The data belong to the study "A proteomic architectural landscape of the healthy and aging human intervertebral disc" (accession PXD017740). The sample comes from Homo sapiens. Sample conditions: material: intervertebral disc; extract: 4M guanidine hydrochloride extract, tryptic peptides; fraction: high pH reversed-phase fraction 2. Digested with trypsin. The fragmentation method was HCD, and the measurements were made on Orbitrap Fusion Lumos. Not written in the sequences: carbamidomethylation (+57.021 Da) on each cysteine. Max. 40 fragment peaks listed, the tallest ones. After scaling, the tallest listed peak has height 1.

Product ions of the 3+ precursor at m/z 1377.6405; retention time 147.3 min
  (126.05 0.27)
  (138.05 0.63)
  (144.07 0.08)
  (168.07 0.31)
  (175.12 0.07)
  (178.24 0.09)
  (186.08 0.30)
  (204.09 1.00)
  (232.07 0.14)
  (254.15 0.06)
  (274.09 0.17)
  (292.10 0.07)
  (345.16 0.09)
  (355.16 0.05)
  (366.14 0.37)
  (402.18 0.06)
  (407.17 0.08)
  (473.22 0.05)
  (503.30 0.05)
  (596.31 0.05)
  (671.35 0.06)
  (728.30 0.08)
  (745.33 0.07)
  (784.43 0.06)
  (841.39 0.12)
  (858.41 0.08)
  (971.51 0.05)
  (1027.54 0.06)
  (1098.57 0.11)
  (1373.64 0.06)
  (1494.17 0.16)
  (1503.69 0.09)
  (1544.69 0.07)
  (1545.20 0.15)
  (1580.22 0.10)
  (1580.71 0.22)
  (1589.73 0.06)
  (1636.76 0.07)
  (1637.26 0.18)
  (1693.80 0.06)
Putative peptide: ACLQNSAIIATPEQ(-17.03)LQAAYEDGFHQCDAGWLADQTVR [very weak, 10%]; else ACLQNSAIIATPEQLQ(-17.03)AAYEDGFHQCDAGWLADQTVR [very weak, 10%]; else ACLQNSAIIATPEQLQAAYEDGFHQ(-17.03)CDAGWLADQTVR [very weak, 10%]
Measured neutral mass: 4129.900 Da
Explained peaks (first sequence):
175.12	y1
232.07	b2
345.16	b3
473.22	b4
503.30	y4
671.35	y6-18
728.30	b7-17
745.33	b7
784.43	y7-18
841.39	b8-17
858.41	b8
971.51	b9
1027.54	y9-18
1098.57	y10-18
1373.64	y12-18
1545.20	y27(2+)
1580.71	y28(2+)
1637.26	y29(2+)
1693.80	y30(2+)